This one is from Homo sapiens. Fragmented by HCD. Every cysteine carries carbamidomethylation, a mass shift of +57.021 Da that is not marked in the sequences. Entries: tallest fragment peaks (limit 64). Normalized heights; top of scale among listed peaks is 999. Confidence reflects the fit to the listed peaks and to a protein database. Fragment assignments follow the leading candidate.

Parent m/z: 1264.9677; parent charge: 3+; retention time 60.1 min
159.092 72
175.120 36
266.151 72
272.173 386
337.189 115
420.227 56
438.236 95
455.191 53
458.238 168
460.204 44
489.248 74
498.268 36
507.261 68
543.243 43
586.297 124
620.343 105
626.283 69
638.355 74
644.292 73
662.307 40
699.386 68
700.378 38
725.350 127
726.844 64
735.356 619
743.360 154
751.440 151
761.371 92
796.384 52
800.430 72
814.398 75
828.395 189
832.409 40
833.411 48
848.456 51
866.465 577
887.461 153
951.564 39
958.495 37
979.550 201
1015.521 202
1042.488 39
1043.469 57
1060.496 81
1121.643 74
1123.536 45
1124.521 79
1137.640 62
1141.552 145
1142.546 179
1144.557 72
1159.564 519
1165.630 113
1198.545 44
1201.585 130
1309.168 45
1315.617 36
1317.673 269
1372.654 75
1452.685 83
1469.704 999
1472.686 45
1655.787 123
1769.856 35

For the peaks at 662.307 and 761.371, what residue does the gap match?
The gap equals 99.064 and corresponds to valine (V), which has a residue mass of 99.068.

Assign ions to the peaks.
y1+ (175.12), y2+ (272.17), y4+ (458.24), y5+ (586.30), y6+ (699.39), y7+ (800.43), y8+ (887.46), y9+ (958.50), y10+ (1015.52), y11+ (1144.56), y12+ (1201.59), y14+ (1372.65), y15+ (1469.70), y15++ (735.36), y16+ (1655.79), y16++ (828.40), y26++ (1317.67), b5+ (460.20), b7+ (662.31), b8+ (761.37), b9+ (832.41), b11+ (1060.50), b12+ (1159.56), y15-NH3+ (1452.69), y15-NH3++ (726.84), b6-H2O+ (543.24), b7-H2O+ (644.29), b8-H2O+ (743.36), b9-H2O+ (814.40), b11-H2O+ (1042.49), b11-NH3+ (1043.47), b12-H2O+ (1141.55), b12-NH3+ (1142.55), internal PPA (266.15), internal PPAA (337.19), internal PPAAT (438.24), internal PGNGE (455.19), W immonium (159.09)

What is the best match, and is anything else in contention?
{"TATADTTVANNVPPAATSLIDLWPGNGEGASTLQGEPR": "firm, 99%"}

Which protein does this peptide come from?
Drebrin (DBN1, Q16643), residues 457 to 494.

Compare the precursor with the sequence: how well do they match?
By calculation the m/z is 1264.9607, which means an error of +5.5 ppm.